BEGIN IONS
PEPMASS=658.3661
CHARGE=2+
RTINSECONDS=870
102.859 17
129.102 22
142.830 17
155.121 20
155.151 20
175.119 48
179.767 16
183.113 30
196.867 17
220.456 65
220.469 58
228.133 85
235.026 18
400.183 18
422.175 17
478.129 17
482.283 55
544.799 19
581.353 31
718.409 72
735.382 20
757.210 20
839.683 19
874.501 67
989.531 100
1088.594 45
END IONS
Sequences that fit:
* GAVVDGVHVHAVR 0.99
Precursor error: +1.5 ppm
Bond coverage: 7 of 12
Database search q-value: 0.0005
Observed mass: 1314.718 Da
Ions assigned:
  175.119 y(1)
  228.133 b(3)
  482.283 y(4)
  544.799 y(10)++
  581.353 y(5)
  718.409 y(6)
  735.382 b(8)
  874.501 y(8)
  989.531 y(9)
  1088.594 y(10)

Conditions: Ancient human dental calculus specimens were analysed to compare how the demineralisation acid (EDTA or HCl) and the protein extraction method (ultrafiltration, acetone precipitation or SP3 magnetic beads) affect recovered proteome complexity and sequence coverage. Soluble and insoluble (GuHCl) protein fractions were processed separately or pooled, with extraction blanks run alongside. Conditions of this sample: organism: Homo sapiens; material: ancient dental calculus; protein fraction: insoluble (GuHCl). Digested with trypsin.